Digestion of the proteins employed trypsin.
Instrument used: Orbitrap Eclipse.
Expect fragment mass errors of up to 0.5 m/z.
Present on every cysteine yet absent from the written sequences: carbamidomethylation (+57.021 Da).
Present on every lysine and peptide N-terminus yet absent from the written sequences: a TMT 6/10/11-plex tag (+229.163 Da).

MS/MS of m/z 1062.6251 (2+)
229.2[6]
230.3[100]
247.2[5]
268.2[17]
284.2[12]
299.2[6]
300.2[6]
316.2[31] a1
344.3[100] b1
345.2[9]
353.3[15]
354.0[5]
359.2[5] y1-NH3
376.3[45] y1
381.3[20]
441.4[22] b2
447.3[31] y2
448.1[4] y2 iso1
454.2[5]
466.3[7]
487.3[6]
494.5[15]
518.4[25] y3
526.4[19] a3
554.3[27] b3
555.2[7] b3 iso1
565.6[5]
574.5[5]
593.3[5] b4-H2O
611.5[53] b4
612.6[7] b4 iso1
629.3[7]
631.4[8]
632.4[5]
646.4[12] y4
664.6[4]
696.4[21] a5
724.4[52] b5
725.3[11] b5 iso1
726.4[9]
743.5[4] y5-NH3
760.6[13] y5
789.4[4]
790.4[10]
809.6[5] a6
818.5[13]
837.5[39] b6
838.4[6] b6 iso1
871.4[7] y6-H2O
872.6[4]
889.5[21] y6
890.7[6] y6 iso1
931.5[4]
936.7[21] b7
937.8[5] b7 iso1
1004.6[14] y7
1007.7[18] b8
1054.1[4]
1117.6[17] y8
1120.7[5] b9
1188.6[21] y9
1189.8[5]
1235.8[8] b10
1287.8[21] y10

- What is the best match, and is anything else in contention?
  NPLGLIVALDENQAAK (prob. 0.99)

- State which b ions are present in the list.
  b1, b2, b3, b4, b5, b6, b7, b8, b9 and b10.